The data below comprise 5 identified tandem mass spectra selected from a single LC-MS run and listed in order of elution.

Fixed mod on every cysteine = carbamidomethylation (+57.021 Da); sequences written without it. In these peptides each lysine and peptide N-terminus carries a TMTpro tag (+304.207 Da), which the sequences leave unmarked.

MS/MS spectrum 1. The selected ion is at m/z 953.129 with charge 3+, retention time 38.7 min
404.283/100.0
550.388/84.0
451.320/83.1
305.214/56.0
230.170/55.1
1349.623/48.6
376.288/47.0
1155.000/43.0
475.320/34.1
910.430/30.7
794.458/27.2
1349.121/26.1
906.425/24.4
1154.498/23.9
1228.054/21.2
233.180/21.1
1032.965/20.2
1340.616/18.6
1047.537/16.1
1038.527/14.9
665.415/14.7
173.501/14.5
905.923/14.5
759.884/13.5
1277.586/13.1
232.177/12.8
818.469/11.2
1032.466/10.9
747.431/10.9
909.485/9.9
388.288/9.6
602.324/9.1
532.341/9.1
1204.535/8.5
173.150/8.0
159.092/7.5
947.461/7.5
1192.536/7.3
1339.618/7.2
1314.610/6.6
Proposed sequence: VAGGGTAGGDRWEGEDEDEDVK - 0.99
Mods: only the fixed ones; Residues the ladder does not order: G4-T6, G8-D10, W12-E13, G14-D16
Assigned peaks:
| m/z | ion |
|---|---|
| 159.092 | W immonium |
| 305.214 | tag ion |
| 376.288 | a1 |
| 404.283 | b1 |
| 451.320 | y1 |
| 475.320 | b2 |
| 532.341 | b3 |
| 550.388 | y2 |
| 602.324 | b11 2+ |
| 665.415 | y3 |
| 747.431 | b6 |
| 759.884 | b13 2+ |
| 794.458 | y4 |
| 818.469 | b7 |
| 905.923 | y12 2+ |
| 906.425 | y12 2+ isotope |
| 909.485 | y5 |
| 910.430 | b16 2+ |
| 947.461 | p-NH3 3+ |
| 1032.466 | b18 2+ |
| 1032.965 | b18 2+ isotope |
| 1038.527 | y6 |
| 1047.537 | b10 |
| 1154.498 | b20 2+ |
| 1155.000 | y19-NH3 2+ |
| 1339.618 | y9 |

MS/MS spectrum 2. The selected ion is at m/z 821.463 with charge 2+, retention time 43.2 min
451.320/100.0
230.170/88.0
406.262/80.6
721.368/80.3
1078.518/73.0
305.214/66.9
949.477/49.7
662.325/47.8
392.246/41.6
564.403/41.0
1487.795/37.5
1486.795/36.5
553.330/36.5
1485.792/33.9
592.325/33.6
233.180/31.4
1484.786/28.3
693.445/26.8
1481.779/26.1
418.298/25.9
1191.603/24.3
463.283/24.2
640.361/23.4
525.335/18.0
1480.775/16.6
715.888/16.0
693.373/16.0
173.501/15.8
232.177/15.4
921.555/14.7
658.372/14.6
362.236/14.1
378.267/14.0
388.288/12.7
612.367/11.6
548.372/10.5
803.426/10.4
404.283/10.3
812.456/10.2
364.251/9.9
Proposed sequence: SAEEVEEIK - 0.99
Mods: only the fixed ones; Residues the ladder does not order: V5-E6
Assigned peaks:
| m/z | ion |
|---|---|
| 305.214 | tag ion |
| 364.251 | a1 |
| 392.246 | b1 |
| 451.320 | y1 |
| 463.283 | b2 |
| 564.403 | y2 |
| 592.325 | b3 |
| 693.373 | a4 |
| 693.445 | y3 |
| 721.368 | b4 |
| 812.456 | p-H2O 2+ |
| 921.555 | y5 |
| 949.477 | b6 |
| 1078.518 | b7 |
| 1191.603 | b8 |

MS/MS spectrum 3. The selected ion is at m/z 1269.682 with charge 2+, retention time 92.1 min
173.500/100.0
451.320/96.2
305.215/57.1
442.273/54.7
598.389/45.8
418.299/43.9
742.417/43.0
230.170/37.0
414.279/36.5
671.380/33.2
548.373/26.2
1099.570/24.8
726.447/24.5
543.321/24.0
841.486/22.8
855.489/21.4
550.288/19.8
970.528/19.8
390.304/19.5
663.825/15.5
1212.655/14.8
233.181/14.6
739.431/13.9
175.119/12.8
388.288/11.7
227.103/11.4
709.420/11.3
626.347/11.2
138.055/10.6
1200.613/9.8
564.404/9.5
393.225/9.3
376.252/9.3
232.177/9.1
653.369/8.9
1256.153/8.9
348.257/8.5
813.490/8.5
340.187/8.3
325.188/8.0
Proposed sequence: HTQAVEELTEQLEQFK - 0.99
Mods: only the fixed ones; Residues the ladder does not order: T9-L12
Assigned peaks:
| m/z | ion |
|---|---|
| 305.215 | tag ion |
| 414.279 | a1 |
| 442.273 | b1 |
| 451.320 | y1 |
| 543.321 | b2 |
| 598.389 | y2 |
| 653.369 | b3-H2O |
| 671.380 | b3 |
| 709.420 | y3-NH3 |
| 726.447 | y3 |
| 742.417 | b4 |
| 813.490 | a5 |
| 841.486 | b5 |
| 855.489 | y4 |
| 970.528 | b6 |
| 1099.570 | b7 |
| 1212.655 | b8 |

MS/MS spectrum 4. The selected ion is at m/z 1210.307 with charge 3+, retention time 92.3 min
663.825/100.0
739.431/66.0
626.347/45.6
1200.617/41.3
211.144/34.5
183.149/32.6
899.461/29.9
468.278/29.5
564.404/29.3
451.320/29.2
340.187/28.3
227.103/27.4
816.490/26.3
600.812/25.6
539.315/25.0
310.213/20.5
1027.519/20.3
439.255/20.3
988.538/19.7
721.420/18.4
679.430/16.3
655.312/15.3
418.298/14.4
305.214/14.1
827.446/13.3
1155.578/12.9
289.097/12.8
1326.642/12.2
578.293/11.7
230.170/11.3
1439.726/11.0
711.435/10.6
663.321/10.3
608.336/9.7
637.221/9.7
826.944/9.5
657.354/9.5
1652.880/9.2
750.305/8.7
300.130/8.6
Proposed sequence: YASICQQNGIVPIVEPEILPDGDHDLK - 0.99
Mods: only the fixed ones; Residues the ladder does not order: N8-G9, V11-E15, P16-I18, P20-D21, G22-D23
Assigned peaks:
| m/z | ion |
|---|---|
| 183.149 | internal PI-CO |
| 211.144 | internal PI |
| 227.103 | internal EP |
| 289.097 | internal CQ |
| 300.130 | internal QNG |
| 305.214 | tag ion |
| 310.213 | internal IVP |
| 340.187 | internal PEI |
| 439.255 | internal PIVE |
| 451.320 | y1 |
| 468.278 | b1 |
| 539.315 | b2 |
| 564.404 | y2 |
| 600.812 | y8 2+ |
| 608.336 | b3-H2O |
| 626.347 | b3 |
| 637.221 | internal PDGDHD |
| 657.354 | y9 2+ |
| 679.430 | y3 |
| 711.435 | a4 |
| 721.420 | b4-H2O |
| 739.431 | b4 |
| 816.490 | y4 |
| 826.944 | y12 2+ |
| 827.446 | y12 2+ isotope |
| 899.461 | b5 |
| 988.538 | y6 |
| 1027.519 | b6 |
| 1155.578 | b7 |
| 1200.617 | y8 |
| 1326.642 | b9 |
| 1439.726 | b10 |
| 1652.880 | y12 |

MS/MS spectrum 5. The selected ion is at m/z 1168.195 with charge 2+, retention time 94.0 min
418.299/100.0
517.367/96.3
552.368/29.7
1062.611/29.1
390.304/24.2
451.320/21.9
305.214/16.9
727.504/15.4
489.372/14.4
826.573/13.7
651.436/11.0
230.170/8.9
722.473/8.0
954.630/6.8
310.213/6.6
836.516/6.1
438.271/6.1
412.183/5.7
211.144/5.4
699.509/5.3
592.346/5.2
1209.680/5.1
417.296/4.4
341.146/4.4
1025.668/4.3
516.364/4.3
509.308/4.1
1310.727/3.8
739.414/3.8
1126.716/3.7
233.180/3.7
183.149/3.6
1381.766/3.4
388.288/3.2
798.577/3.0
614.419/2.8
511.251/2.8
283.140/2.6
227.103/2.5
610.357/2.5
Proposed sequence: LVPLVQATFPENAVTK - 0.99
Mods: only the fixed ones; Residues the ladder does not order: P10-E11
Assigned peaks:
| m/z | ion |
|---|---|
| 183.149 | internal PL-CO |
| 211.144 | internal PL |
| 227.103 | internal PE |
| 305.214 | tag ion |
| 310.213 | internal VPL |
| 341.146 | internal PEN |
| 390.304 | a1 |
| 412.183 | internal PENA |
| 418.299 | b1 |
| 438.271 | internal PLVQ |
| 451.320 | y1 |
| 489.372 | a2 |
| 509.308 | internal PLVQA |
| 511.251 | internal PENAV |
| 517.367 | b2 |
| 552.368 | y2 |
| 610.357 | internal PLVQAT |
| 614.419 | b3 |
| 651.436 | y3 |
| 699.509 | a4 |
| 722.473 | y4 |
| 727.504 | b4 |
| 798.577 | a5 |
| 826.573 | b5 |
| 836.516 | y5 |
| 954.630 | b6 |
| 1025.668 | b7 |
| 1062.611 | y7 |
| 1126.716 | b8 |
| 1209.680 | y8 |
| 1310.727 | y9 |
| 1381.766 | y10 |

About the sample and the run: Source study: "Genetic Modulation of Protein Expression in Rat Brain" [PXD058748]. Sample organism: Rattus norvegicus. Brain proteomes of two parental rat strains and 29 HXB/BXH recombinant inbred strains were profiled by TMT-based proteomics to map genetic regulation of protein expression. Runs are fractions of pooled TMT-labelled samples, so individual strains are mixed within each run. Recorded for this sample: material: whole brain. The proteins had been digested by trypsin. Peptides were fragmented with HCD and the spectra were recorded on Orbitrap Fusion.